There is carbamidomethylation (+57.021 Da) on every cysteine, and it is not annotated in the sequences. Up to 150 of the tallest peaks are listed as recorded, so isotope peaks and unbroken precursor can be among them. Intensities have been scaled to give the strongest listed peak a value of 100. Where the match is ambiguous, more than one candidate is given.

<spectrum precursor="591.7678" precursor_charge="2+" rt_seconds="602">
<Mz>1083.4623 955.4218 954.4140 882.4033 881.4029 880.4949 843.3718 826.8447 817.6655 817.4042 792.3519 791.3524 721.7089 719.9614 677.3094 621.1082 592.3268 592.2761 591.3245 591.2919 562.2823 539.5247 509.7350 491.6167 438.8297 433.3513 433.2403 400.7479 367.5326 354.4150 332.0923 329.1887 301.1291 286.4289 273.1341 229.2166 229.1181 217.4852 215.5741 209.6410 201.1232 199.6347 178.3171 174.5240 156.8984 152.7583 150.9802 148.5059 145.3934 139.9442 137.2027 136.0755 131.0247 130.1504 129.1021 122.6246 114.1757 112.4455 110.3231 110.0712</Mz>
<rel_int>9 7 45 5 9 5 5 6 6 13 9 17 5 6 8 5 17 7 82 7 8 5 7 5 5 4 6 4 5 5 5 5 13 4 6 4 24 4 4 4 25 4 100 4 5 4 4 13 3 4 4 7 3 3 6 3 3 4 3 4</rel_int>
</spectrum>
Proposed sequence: VEYNDEQTGK - firm, 99%
Modified residues: none; Calculated mass: 1181.5200 Da; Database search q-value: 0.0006; Order not shown by the fragments: Q7-K10
Marked peaks: 129.10 is y_1-H2O | 136.08 is Y immonium | 201.12 is a_2 | 229.12 is b_2 | 273.13 is y_5-NH3^2 | 433.24 is y_4 | 562.28 is y_5 | 677.31 is y_6 | 791.35 is y_7 | 792.35 is y_7 13C | 954.41 is y_8 | 955.42 is y_8 13C | 1083.46 is y_9

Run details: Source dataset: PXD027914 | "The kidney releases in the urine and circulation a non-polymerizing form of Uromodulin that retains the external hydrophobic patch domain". Experimental condition: organism: Homo sapiens; method: Orbitrap Fusion Lumos, trypsin digest, EThcD. Protease: trypsin. MS/MS fragmentation: HCD.